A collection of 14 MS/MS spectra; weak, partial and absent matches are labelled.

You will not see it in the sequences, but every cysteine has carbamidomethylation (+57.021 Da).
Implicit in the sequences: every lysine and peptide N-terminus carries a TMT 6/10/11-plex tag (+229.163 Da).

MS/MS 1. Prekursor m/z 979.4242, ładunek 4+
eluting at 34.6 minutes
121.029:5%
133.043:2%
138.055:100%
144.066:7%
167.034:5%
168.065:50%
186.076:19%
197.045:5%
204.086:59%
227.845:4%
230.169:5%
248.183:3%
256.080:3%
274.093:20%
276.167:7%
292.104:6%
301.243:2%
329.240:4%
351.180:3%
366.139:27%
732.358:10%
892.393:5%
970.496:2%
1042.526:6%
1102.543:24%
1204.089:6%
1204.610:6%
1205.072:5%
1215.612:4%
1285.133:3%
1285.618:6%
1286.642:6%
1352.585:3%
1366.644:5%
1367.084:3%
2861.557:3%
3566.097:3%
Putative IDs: {"VCQDCPLLAPLN[Glycan:HexNAc4Hex5NeuAc1]DTR": 0.90}
Chemical formula: C154[13C]4H261N28[15N]O80S2
From protein: Alpha-2-HS-glycoprotein (AHSG, P02765)
Taxon: Homo sapiens
Fragment assignments: 133.043 imm(C(cam)) | 138.055 oxonium HexNAc fragment | 144.066 oxonium HexNAc fragment | 168.065 oxonium HexNAc-2H2O | 186.076 oxonium HexNAc-H2O | 204.086 oxonium HexNAc | 274.093 oxonium NeuAc-H2O | 276.167 y2 | 292.104 oxonium NeuAc | 301.243 a1 | 329.240 b1 | 366.139 oxonium HexHexNAc | 732.358 b4 | 892.393 b5 | 1204.089 Y2++ | 1215.612 b8 | 1285.133 Y3++ | 1286.642 b9

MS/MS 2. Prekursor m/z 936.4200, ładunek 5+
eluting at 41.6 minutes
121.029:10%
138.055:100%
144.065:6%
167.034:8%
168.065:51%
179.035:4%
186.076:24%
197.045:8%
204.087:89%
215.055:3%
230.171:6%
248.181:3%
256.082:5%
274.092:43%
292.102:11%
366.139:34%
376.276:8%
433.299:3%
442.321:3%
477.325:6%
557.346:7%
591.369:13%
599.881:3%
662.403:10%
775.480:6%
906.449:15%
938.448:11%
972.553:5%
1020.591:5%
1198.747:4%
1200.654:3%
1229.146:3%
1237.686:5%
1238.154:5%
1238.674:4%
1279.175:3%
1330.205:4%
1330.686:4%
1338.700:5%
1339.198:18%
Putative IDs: unknown

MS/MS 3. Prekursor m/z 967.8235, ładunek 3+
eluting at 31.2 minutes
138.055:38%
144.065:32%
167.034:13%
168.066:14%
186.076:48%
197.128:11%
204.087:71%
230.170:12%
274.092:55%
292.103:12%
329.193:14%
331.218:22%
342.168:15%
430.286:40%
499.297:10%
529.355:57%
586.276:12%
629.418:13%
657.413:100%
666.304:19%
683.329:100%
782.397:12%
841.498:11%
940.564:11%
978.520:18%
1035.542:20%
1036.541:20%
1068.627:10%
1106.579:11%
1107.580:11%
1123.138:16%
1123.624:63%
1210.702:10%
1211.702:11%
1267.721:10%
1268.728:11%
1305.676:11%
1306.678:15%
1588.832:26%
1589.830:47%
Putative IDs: none found

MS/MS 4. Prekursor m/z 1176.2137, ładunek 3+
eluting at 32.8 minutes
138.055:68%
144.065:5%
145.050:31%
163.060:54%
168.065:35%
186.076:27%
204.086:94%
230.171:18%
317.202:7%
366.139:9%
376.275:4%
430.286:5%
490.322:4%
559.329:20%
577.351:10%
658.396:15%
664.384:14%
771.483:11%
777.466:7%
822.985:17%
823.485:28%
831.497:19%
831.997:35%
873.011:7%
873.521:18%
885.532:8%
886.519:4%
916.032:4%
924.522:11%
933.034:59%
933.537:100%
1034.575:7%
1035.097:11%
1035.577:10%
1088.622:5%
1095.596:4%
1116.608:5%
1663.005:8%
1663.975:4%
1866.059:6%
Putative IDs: {"SLEVLN[Glycan:HexNAc2Hex9]LSSNK": 0.90}
Chemical formula: C137[13C]8H246N18[15N]2O78
From protein: Oligodendrocyte-myelin glycoprotein (OMG, P23515)
Taxon: Homo sapiens
Fragment assignments: 138.055 oxonium HexNAc fragment | 144.065 oxonium HexNAc fragment | 168.065 oxonium HexNAc-2H2O | 186.076 oxonium HexNAc-H2O | 204.086 oxonium HexNAc | 230.171 intact tag | 317.202 b1 | 366.139 oxonium HexHexNAc | 376.275 y1 | 430.286 b2 | 490.322 y2 | 559.329 b3 | 577.351 y3 | 658.396 b4 | 664.384 y4 | 771.483 b5 | 777.466 y5 | 831.497 Y0++ | 831.997 Y0++ isotope | 885.532 b6 | 933.034 Y1++ | 933.537 Y1++ isotope | 1034.575 Y2++

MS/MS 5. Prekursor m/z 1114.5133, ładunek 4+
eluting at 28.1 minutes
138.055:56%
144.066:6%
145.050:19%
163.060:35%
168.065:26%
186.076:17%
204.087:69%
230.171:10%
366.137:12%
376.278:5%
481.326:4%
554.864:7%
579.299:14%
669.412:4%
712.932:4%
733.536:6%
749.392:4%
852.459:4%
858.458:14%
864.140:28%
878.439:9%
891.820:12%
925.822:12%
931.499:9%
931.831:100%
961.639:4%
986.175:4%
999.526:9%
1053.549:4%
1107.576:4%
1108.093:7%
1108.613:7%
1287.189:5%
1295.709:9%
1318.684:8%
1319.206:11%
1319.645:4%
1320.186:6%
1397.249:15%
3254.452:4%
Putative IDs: {"FSDGLESN[Glycan:HexNAc2Hex9]SSTQFEVKK": 0.90}
Chemical formula: C176[13C]12H303N26[15N]3O92
Fragment assignments: 138.055 oxonium HexNAc fragment | 144.066 oxonium HexNAc fragment | 168.065 oxonium HexNAc-2H2O | 186.076 oxonium HexNAc-H2O | 204.087 oxonium HexNAc | 230.171 intact tag | 366.137 oxonium HexHexNAc | 376.278 y1 | 481.326 y4++ | 554.864 y5++ | 579.299 b3 | 669.412 y7++ | 712.932 y8++ | 733.536 y2 | 749.392 b5 | 864.140 Y0+++ | 878.439 b6 | 931.831 Y1+++ | 961.639 y4 | 999.526 Y2+++ | 1053.549 Y3+++ | 1107.576 y16++ | 1295.709 Y0++ | 1397.249 Y1++

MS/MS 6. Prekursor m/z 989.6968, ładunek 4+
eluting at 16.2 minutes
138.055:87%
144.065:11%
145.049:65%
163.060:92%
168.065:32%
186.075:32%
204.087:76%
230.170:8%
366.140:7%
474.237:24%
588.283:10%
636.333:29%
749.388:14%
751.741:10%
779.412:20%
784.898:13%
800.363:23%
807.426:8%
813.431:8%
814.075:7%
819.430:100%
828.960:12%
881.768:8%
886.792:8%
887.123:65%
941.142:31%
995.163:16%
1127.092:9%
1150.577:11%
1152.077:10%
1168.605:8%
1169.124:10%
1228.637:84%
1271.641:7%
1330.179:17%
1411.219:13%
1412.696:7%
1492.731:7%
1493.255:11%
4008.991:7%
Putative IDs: {"EDNPDKNPEAPLN[Glycan:HexNAc2Hex8]VSR": 0.90}
Chemical formula: C154[13C]8H265N27[15N]2O83
From protein: Semaphorin-7A (SEMA7A, O75326)
Taxon: Homo sapiens
Fragment assignments: 138.055 oxonium HexNAc fragment | 144.065 oxonium HexNAc fragment | 168.065 oxonium HexNAc-2H2O | 186.075 oxonium HexNAc-H2O | 204.087 oxonium HexNAc | 230.170 intact tag | 366.140 oxonium HexHexNAc | 474.237 b2 | 588.283 b3 | 636.333 b7++ | 749.388 b9++ | 751.741 Y0+++ | 784.898 b10++ | 800.363 b5 | 819.430 Y1+++ | 887.123 Y2+++ | 941.142 Y3+++ | 995.163 Y4+++ | 1127.092 Y0++ | 1228.637 Y1++ | 1271.641 b7 | 1330.179 Y2++ | 1411.219 Y3++

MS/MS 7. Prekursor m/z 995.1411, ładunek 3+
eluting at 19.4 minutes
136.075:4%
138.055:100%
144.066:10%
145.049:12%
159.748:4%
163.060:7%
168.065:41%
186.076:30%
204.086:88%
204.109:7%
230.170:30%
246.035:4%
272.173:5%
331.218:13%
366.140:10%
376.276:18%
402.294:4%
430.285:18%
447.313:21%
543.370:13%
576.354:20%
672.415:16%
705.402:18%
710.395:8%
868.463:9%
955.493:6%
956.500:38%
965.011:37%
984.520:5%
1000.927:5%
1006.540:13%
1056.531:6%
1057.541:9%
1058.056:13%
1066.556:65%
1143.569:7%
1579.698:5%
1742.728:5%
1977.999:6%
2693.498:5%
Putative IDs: {"TVLEN[Glycan:HexNAc2Hex4]STSYEEAK": 0.90}
Chemical formula: C118[13C]8H205N19[15N]2O60
From protein: Acid ceramidase (ASAH1, Q13510)
Taxon: Homo sapiens
Fragment assignments: 136.075 imm(Y) | 138.055 oxonium HexNAc fragment | 144.066 oxonium HexNAc fragment | 168.065 oxonium HexNAc-2H2O | 186.076 oxonium HexNAc-H2O | 204.086 oxonium HexNAc | 230.170 intact tag | 331.218 b1 | 366.140 oxonium HexHexNAc | 376.276 y1 | 402.294 a2 | 430.285 b2 | 447.313 y2 | 543.370 b3 | 576.354 y3 | 672.415 b4 | 705.402 y4 | 868.463 y5 | 955.493 y6 | 965.011 Y0++ | 1056.531 y7 | 1066.556 Y1++ | 1143.569 y8

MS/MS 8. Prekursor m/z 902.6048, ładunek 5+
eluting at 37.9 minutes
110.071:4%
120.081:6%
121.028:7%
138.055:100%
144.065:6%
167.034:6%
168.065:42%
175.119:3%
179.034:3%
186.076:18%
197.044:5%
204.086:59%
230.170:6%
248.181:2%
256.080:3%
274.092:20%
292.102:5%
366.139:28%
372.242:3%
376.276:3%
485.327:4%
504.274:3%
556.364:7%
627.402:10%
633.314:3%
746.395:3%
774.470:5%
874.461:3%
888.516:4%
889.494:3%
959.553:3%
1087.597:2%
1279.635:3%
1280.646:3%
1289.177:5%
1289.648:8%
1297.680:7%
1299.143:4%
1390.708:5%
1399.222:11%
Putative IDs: none found

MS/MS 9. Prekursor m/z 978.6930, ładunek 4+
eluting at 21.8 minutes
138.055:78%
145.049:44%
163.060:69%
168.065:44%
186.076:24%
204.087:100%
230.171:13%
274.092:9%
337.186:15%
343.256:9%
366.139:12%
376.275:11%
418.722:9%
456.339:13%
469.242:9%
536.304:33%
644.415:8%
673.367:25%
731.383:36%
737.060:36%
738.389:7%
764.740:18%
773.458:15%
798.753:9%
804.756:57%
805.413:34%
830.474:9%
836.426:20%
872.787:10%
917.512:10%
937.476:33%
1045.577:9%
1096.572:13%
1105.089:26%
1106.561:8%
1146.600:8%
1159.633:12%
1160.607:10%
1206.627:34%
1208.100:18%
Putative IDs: {"LLSTEGSQN[Glycan:HexNAc2Hex8]ITYHCK": 0.90}
Chemical formula: C154[13C]8H265N25[15N]2O80S
From protein: Collagen alpha-1(II) chain (COL2A1, P02458)
Taxon: Homo sapiens
Fragment assignments: 138.055 oxonium HexNAc fragment | 168.065 oxonium HexNAc-2H2O | 186.076 oxonium HexNAc-H2O | 204.087 oxonium HexNAc | 230.171 intact tag | 337.186 y3++ | 343.256 b1 | 366.139 oxonium HexHexNAc | 376.275 y1 | 418.722 y4++ | 456.339 b2 | 469.242 y5++ | 536.304 y2 | 644.415 b4 | 673.367 y3 | 737.060 Y0+++ | 773.458 b5 | 804.756 Y1+++ | 830.474 b6 | 836.426 y4 | 917.512 b7 | 937.476 y5 | 1045.577 b8 | 1105.089 Y0++ | 1146.600 y7-H2O | 1159.633 b9 | 1206.627 Y1++

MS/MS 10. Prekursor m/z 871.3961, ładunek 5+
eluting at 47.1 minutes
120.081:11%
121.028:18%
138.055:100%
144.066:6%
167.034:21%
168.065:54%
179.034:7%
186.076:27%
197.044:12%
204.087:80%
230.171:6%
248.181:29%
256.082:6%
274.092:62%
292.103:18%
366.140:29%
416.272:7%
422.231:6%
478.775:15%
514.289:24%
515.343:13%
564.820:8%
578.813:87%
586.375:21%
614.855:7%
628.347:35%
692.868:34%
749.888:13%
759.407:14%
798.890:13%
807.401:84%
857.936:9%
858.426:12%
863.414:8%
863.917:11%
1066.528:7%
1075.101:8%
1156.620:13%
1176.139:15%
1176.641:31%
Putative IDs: no peptide assigned

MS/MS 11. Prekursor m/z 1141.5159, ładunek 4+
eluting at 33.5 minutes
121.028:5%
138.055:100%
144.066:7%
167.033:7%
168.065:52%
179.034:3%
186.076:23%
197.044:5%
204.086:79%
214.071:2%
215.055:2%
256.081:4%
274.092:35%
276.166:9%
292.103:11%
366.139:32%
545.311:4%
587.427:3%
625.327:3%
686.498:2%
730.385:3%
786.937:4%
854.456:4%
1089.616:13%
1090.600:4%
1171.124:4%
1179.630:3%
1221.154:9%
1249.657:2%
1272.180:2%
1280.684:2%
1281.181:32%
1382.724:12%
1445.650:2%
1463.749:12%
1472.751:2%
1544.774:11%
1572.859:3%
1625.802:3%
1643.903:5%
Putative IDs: {"KVCQDCPLLAPLN[Glycan:HexNAc4Hex5NeuAc2]DTR": 0.90}
Chemical formula: C179[13C]8H310N32[15N]2O91S2
From protein: Alpha-2-HS-glycoprotein (AHSG, P02765)
Taxon: Homo sapiens
Fragment assignments: 138.055 oxonium HexNAc fragment | 144.066 oxonium HexNAc fragment | 168.065 oxonium HexNAc-2H2O | 186.076 oxonium HexNAc-H2O | 204.086 oxonium HexNAc | 274.092 oxonium NeuAc-H2O | 276.166 y2 | 292.103 oxonium NeuAc | 366.139 oxonium HexHexNAc | 545.311 b5++ | 587.427 b1 | 625.327 b6++ | 686.498 b2 | 786.937 b9++ | 854.456 Y1+++ | 1089.616 b5 | 1179.630 Y0++ | 1249.657 b6 | 1281.181 Y1++ | 1382.724 Y2++ | 1463.749 Y3++ | 1544.774 Y4++ | 1572.859 b9 | 1625.802 Y5++ | 1643.903 b10

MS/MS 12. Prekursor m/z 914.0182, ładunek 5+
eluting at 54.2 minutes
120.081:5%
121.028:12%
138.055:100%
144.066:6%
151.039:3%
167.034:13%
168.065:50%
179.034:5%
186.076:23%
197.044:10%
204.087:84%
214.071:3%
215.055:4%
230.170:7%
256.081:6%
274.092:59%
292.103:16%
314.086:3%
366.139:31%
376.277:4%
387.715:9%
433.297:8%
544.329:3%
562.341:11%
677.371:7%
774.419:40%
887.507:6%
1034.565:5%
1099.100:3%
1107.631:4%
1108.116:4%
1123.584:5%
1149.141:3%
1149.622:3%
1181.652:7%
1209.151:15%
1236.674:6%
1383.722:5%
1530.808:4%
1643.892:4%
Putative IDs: {"YLGNATAIFFLPDEGK, glycosylated (about 2352 Da of glycan, composition uncertain)": 0.90}
Fragment assignments: 120.081 imm(F) | 138.055 oxonium HexNAc fragment | 144.066 oxonium HexNAc fragment | 168.065 oxonium HexNAc-2H2O | 186.076 oxonium HexNAc-H2O | 204.087 oxonium HexNAc | 230.170 intact tag | 274.092 oxonium NeuAc-H2O | 292.103 oxonium NeuAc | 366.139 oxonium HexHexNAc | 376.277 y1 | 387.715 y5++ | 433.297 y2 | 544.329 y3-H2O | 562.341 y3 | 677.371 b4 | 774.419 y5 | 887.507 y6 | 1034.565 y7 | 1107.631 Y0++ | 1181.652 y8 | 1209.151 Y1++ | 1383.722 Y2+Fuc++

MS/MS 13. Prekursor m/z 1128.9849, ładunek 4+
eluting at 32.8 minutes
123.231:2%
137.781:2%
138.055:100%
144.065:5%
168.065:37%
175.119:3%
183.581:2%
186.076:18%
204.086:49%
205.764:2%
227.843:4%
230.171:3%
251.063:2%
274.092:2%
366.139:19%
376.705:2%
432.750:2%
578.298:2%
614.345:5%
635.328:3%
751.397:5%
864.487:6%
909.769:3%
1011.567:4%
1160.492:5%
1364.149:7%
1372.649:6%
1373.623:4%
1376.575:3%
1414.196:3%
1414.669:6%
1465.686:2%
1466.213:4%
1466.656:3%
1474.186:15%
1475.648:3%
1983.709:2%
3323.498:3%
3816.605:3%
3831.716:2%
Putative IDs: {"QQQHLFGSNVTDCSGNFCLFR with an N-glycan of about 1769 Da, composition not settled": 0.90}
Fragment assignments: 138.055 oxonium HexNAc fragment | 144.065 oxonium HexNAc fragment | 168.065 oxonium HexNAc-2H2O | 175.119 y1 | 186.076 oxonium HexNAc-H2O | 204.086 oxonium HexNAc | 230.171 intact tag | 366.139 oxonium HexHexNAc | 432.750 b5++ | 578.298 b8++ | 614.345 b3 | 635.328 b9++ | 751.397 b4 | 864.487 b5 | 1011.567 b6 | 1160.492 y9 | 1372.649 Y0++ | 1376.575 y11 | 1474.186 Y1++ | 1475.648 y12

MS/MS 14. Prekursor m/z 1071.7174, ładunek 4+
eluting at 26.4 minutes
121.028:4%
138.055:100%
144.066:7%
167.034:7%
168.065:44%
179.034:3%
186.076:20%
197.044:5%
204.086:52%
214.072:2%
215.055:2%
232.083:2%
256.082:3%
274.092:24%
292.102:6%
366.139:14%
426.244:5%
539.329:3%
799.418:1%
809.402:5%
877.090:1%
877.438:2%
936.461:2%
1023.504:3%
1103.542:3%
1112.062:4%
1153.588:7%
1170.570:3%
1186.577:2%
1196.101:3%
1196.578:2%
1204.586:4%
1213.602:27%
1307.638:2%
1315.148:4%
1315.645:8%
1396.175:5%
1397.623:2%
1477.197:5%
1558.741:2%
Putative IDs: {"TN[Glycan:HexNAc4Hex5Fuc1NeuAc1]ITQEHFSHMELPGPR with an M+1 precursor": 0.90}
Chemical formula: C173[13C]4H281N32[15N]O86S
From protein: Retinol-binding protein 3 (RBP3, P10745)
Taxon: Homo sapiens
Fragment assignments: 138.055 oxonium HexNAc fragment | 144.066 oxonium HexNAc fragment | 168.065 oxonium HexNAc-2H2O | 186.076 oxonium HexNAc-H2O | 204.086 oxonium HexNAc | 274.092 oxonium NeuAc-H2O | 292.102 oxonium NeuAc | 366.139 oxonium HexHexNAc | 426.244 y4 | 539.329 y5 | 799.418 y7 | 809.402 Y1+++ | 877.090 Y2+++ | 936.461 y8 | 1023.504 y9 | 1112.062 Y0++ | 1170.570 y10 | 1213.602 Y1++ | 1307.638 y11 | 1315.148 Y2++ | 1315.645 Y2++ isotope | 1396.175 Y3++ | 1477.197 Y4++

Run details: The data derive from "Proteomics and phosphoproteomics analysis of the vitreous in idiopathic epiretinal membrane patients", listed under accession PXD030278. Source organism: Homo sapiens. Conditions of this sample: material: vitreous humor. enzyme=trypsin. The instrument was Orbitrap Exploris 480, and the fragmentation method was HCD.